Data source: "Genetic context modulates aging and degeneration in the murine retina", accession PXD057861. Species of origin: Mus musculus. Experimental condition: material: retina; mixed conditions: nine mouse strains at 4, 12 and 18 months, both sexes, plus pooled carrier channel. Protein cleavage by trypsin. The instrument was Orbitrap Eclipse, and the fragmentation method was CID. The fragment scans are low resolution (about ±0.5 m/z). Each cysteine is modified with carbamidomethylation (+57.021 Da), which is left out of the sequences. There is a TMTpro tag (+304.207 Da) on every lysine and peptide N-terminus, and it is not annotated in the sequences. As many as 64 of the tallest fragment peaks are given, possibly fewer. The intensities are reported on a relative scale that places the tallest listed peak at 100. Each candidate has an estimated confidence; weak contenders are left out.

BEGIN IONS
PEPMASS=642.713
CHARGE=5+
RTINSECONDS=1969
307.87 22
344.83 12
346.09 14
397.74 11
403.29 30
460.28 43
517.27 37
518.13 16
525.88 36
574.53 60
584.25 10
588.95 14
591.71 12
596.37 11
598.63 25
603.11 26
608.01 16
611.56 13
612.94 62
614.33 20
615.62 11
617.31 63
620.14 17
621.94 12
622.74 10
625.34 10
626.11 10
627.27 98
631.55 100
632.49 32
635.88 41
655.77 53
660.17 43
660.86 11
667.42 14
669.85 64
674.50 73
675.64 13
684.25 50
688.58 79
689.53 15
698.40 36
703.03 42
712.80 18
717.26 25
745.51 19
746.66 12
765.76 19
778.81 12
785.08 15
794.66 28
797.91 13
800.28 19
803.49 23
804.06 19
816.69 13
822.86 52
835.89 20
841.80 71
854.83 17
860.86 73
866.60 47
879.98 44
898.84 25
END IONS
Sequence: AHTPTPGIYMGRPTHSGGGGGGGGGGGGGGGGGGR
Assignment confidence: 0.99
Modifications: only the fixed ones | Explained intensity: 34% | Cleavages seen: 8 of 34 | Source protein: Transformer-2 protein homolog alpha (Tra2a, E9QP00) | Residues: 198-232 | Observed mass: 3208.529 Da | Residues whose order the peaks leave open: A1-T3, P4-G24, G31-R35
Fragment matches: {"y5": 403.29, "y6": 460.28, "y7": 517.27, "y8": 574.53, "y9": 631.55, "y10": 688.58, "y11": 745.51, "b3^2+": 307.87, "b24^3+": 822.86, "b25^3+": 841.80, "b26^3+": 860.86, "b3 or y9-17": 614.33, "y7 iso1": 518.13, "y9 iso1": 632.49, "y10 iso1": 689.53}